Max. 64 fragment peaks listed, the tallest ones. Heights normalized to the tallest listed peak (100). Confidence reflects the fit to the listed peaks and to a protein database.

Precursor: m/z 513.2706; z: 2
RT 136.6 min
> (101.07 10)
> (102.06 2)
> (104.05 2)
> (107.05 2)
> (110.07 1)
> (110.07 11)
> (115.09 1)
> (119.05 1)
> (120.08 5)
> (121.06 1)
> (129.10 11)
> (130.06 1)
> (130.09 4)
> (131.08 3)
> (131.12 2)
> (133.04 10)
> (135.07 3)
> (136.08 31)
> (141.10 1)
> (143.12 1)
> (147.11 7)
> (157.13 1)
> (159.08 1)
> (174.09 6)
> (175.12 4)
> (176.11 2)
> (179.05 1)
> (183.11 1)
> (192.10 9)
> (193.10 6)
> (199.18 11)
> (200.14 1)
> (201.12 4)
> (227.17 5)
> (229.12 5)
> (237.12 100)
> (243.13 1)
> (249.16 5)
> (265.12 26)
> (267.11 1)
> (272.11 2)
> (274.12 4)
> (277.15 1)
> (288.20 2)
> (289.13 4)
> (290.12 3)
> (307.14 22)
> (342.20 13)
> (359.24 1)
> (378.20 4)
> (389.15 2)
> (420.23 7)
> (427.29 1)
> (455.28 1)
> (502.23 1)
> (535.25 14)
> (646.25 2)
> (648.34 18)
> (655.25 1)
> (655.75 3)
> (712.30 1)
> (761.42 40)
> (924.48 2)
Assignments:
y1 +K 147.11
y2 +C(+57.02) 307.14
y3 +L 420.23
y4 +D 535.25
y5 +L 648.34
y6 +L 761.42
y7 +Y 924.48
b2 +TY 265.12
b3 +L 378.20
y1-H2O 129.10
y1-NH3 130.09
y2-H2O 289.13
y2-NH3 290.12
a2 237.12
internal LL-CO 199.18
internal LD-CO 201.12
internal LL 227.17
internal LD 229.12
internal YL-CO 249.16
internal LC(+57.02) 274.12
internal YL 277.15
internal LLD 342.20
internal DLC(+57.02) 389.15
internal LLDL 455.28
internal LDLC(+57.02) 502.23
Imm-C(cam) 133.04
Imm-Y 136.08
Top hit: TYLLDLC(+57.02)K (99%)
Modified residues: carbamidomethylation on C7
Theoretical neutral mass: 1024.5263 Da
Intensity explained: 78%
Backbone bonds with an ion: 7 of 7
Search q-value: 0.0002
Measured neutral mass: 1024.527 Da
Order taken from the database: none

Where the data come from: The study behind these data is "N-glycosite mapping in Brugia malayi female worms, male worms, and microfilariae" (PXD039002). Origin (species): Brugia malayi. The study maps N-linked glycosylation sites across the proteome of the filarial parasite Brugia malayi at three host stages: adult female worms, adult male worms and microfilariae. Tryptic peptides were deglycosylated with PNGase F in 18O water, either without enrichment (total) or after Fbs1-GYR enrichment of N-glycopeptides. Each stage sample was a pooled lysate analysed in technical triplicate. Experimental condition: material: whole worms; time: adult male; treatment: PNGase F deglycosylation in 18O water; extract: total tryptic peptides (no enrichment). Proteolytic enzyme: trypsin. Instrument for these spectra: Q Exactive.